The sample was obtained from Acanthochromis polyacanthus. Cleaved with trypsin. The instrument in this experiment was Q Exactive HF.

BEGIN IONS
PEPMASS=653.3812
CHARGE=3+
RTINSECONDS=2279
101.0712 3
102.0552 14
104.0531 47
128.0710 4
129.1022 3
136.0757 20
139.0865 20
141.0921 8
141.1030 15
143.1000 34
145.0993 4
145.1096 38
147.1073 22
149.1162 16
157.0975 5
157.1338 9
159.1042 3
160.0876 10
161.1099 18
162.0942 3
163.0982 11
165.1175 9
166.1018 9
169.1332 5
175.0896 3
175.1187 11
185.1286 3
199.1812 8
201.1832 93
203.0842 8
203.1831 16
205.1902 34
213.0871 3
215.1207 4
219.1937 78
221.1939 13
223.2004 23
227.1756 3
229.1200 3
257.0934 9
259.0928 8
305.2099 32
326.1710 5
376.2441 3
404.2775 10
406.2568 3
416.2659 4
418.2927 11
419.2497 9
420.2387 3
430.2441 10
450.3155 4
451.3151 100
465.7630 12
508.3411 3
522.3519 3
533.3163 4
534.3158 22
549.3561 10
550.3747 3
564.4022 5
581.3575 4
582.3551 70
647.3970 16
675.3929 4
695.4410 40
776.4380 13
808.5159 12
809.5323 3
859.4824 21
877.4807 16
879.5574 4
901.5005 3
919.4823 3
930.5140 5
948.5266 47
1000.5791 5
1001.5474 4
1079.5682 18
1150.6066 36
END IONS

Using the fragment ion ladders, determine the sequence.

The uncharged mass of the precursor at m/z 653.3812 (3+) is 1957.122 Da.

Starting from water plus a proton (19.018), the y series reads from the C-terminus:
y1 451.3151: +432.2973 = K(+304.21)
y2 582.3551: +131.0400 = M
y3 695.4410: +113.0859 = L/I
y4 808.5159: +113.0749 = L/I
y5 879.5574: +71.0415 = A
MH+ exceeds the last y ion by 1078.57, corresponding to a gap that this step does not resolve

b ladder (N-terminus first), start = proton (1.007):
b1 406.2568: +405.2495 = T with the terminal +304.21
b2 534.3158: +128.0590 = Q
b3 647.3970: +113.0812 = L/I
b4 776.4380: +129.0410 = E
b5 877.4807: +101.0427 = T
b6 948.5266: +71.0459 = A
b7 1079.5682: +131.0416 = M
b8 1150.6066: +71.0384 = A

(itraq8)-TQLETAMAILMK(itraq8) matches; calculated mass 1957.120 Da. Note that the steps do not separate L from I.

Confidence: almost certain
Peaks accounted for:
m/z 101.0712: imm. Q
m/z 102.0552: imm. E
m/z 104.0531: imm. M
m/z 305.2099: whole tag
m/z 406.2568: b1
m/z 451.3151: y1
m/z 534.3158: b2
m/z 582.3551: y2
m/z 647.3970: b3
m/z 695.4410: y3
m/z 776.4380: b4
m/z 808.5159: y4
m/z 859.4824: b5-H2O
m/z 877.4807: b5
m/z 879.5574: y5
m/z 930.5140: b6-H2O
m/z 948.5266: b6
m/z 1079.5682: b7
m/z 1150.6066: b8